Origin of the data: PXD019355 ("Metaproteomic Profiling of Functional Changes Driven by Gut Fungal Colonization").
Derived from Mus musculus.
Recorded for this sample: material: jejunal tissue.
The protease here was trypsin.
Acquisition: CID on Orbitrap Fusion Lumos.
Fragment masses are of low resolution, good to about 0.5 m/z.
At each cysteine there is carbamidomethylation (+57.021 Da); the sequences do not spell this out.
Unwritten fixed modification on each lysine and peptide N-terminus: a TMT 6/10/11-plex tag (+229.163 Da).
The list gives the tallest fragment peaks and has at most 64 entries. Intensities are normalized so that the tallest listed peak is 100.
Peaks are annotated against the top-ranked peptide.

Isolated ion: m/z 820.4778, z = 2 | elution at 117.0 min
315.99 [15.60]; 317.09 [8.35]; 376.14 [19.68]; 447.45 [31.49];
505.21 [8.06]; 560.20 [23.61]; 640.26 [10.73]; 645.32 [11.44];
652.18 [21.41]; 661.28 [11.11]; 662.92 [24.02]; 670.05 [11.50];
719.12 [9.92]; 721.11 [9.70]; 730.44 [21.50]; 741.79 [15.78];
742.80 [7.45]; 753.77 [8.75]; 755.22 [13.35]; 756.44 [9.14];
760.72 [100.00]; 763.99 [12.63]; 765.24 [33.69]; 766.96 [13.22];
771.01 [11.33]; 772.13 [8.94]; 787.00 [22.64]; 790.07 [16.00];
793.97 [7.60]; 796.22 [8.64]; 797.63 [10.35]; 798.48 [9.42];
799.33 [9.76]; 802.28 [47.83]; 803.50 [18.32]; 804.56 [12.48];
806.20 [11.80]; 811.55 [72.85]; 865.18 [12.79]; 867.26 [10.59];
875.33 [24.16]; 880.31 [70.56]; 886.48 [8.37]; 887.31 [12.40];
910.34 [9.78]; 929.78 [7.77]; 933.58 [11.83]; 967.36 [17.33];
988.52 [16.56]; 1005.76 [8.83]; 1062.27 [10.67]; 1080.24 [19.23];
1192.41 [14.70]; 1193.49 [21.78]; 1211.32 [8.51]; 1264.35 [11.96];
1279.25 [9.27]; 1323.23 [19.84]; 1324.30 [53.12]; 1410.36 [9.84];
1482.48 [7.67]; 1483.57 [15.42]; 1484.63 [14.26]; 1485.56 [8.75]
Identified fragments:
* 317.09 = b1
* 376.14 = y1
* 505.21 = b3
* 560.20 = y3
* 652.18 = b4
* 765.24 = b5
* 811.55 = precursor-18^2+
* 875.33 = y6
* 880.31 = b6
* 967.36 = b7
* 988.52 = y7
* 1193.49 = b9
Candidate peptides:
#1 SMGFIDSIIAK [0.99]
Modified residues: only the fixed ones
Monoisotopic mass: 1638.9421 Da
Precursor mass error: -0.6 ppm
Bond coverage: 9 of 10
Source protein: ATP-binding cassette sub-family D member 3 (Abcd3, P55096)
Protein positions: 312-322
Protein's organism: Mus musculus
Peptide ends: one end was not made by the enzyme